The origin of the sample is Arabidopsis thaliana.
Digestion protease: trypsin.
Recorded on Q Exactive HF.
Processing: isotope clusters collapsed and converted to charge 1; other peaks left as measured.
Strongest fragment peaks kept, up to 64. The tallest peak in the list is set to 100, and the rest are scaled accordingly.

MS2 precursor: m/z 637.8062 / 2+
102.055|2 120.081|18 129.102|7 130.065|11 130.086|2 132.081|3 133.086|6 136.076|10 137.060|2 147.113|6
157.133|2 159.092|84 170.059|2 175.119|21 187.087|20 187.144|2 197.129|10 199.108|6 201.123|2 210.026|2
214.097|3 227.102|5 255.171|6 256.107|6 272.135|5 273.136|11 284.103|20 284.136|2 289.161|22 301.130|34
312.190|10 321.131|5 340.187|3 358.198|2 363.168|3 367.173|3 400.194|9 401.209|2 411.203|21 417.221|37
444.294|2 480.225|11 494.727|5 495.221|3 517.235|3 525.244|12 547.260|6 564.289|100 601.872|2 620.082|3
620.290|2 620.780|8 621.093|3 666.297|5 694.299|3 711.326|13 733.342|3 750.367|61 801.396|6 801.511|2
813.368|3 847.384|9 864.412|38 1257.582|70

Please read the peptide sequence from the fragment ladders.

Precursor (2+) at m/z 637.8062: neutral mass 1273.598 Da.

Reading from the C-terminal end, the y series starts at water plus a proton (19.018):
y1 175.119: +156.101 = R
y2 289.161: +114.042 = N
y3 417.221: +128.060 = Q
y4 564.289: +147.068 = F
y5 750.367: +186.078 = W
y6 864.412: +114.045 = N
Last y ion to MH+: 410.19 = a stretch that the mass alone does not identify

b-ion ladder, read starting at the N-terminus, from a single proton (1.007):
b? 411.203: +410.196 = a stretch that the mass alone does not identify
b? 525.244: +114.041 = N
b? 711.326: +186.082 = W

These singly charged ions give only part of the sequence: [410.196]NWFQNR.

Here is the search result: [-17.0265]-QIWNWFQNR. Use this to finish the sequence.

- [-17.0265]-QIW: calculated 410.195, observed 410.196
Total: 1273.599 Da calculated, 1273.598 Da from the precursor.

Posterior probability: 99%
Peak assignments: 564.289: y4+, 159.092: imm W, 750.367: y5+, 864.412: y6+, 417.221: y3+, 301.130: internal WN, 289.161: y2+, 175.119: y1+, 411.203: b3+, 120.081: imm F, 711.326: b5+, 525.244: b4+, 273.136: internal WN-CO, 197.129: a2+, 847.384: y6-NH3+, 400.194: y3-NH3+, 547.260: y4-NH3+, 272.135: y2-NH3+, 517.235: y7-NH3++, 733.342: y5-NH3+, 367.173: y5-NH3++, 694.299: b5-NH3+